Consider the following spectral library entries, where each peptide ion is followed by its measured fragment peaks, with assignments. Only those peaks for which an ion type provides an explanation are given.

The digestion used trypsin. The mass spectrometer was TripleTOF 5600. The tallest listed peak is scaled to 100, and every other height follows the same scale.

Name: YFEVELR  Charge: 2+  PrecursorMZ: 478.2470
  120.0812 | 53 immonium F
  136.0763 | 81 immonium Y
  158.0926 | 8 y1-NH3
  271.1719 | 14 y2-NH3
  283.1448 | 65 a2
  288.2007 | 24 y2
  311.1400 | 18 b2
  417.2469 | 9 y3
  516.3214 | 38 y4
  627.3415 | 15 y5-H2O
  645.3539 | 100 y5
  792.4234 | 27 y6
Probability: 0.99

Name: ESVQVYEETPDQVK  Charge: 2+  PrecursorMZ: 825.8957
  129.1016 | 7 y1-H2O
  147.1119 | 11 y1
  298.1416 | 21 b3-H2O
  316.1471 | 7 b3
  426.2040 | 9 b4-H2O
  444.2120 | 7 b4
  525.2737 | 12 b5-H2O
  586.3212 | 37 y5
  687.3662 | 21 y6
  816.4001 | 19 y7
  816.8867 | 9 p-H2O 2+
  817.3683 | 23 p-NH3 2+
  927.4348 | 7 y8-H2O
  945.4686 | 31 y8
  1065.4783 | 7 b9
  1090.5099 | 10 y9-H2O
  1108.5231 | 77 y9
  1207.5914 | 35 y10
  1335.6172 | 6 y11
  1504.6572 | 5 b13
  1504.7423 | 5 y13-NH3
  1650.7778 | 100 p
Probability: 0.99

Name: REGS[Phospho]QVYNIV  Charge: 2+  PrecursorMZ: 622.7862
  118.0855 | 2 y1
  136.0753 | 24 immonium Y
  200.1393 | 8 QV-CO internal
  228.1347 | 6 QV internal
  231.1689 | 11 y2
  269.1237 | 2 b2-NH3
  278.1136 | 18 YN internal
  286.1510 | 6 b2
  343.1726 | 4 b3
  345.2139 | 4 y3
  412.1967 | 13 b4-H3PO4
  450.6899 | 3 b7 2+
  491.2503 | 4 y4-NH3
  508.2798 | 3 y4
  515.2574 | 18 b9-H3PO4 2+
  540.2528 | 35 b5-H3PO4
  564.2509 | 35 b9 2+
  614.2820 | 3 p-NH3 2+
  638.2274 | 5 b5
  639.3220 | 33 b6-H3PO4
  709.3002 | 13 a6
  737.2966 | 70 b6
  802.3873 | 18 b7-H3PO4
  900.3609 | 34 b7
  916.4288 | 60 b8-H3PO4
  986.4116 | 3 a8
  996.3918 | 3 b8-H2O
  1014.4042 | 100 b8
  1099.4979 | 2 a9
  1127.4861 | 7 b9
  1244.5673 | 22 p
Probability: 0.99

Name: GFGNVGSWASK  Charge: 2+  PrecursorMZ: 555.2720
  120.0822 | 100 immonium F
  130.0851 | 18 y1-NH3
  177.1006 | 61 a2
  234.1450 | 49 y2
  305.1814 | 18 y3
  578.2960 | 18 y5
  635.3185 | 86 y6
  734.3813 | 37 y7
  905.4476 | 75 y9
Probability: 0.99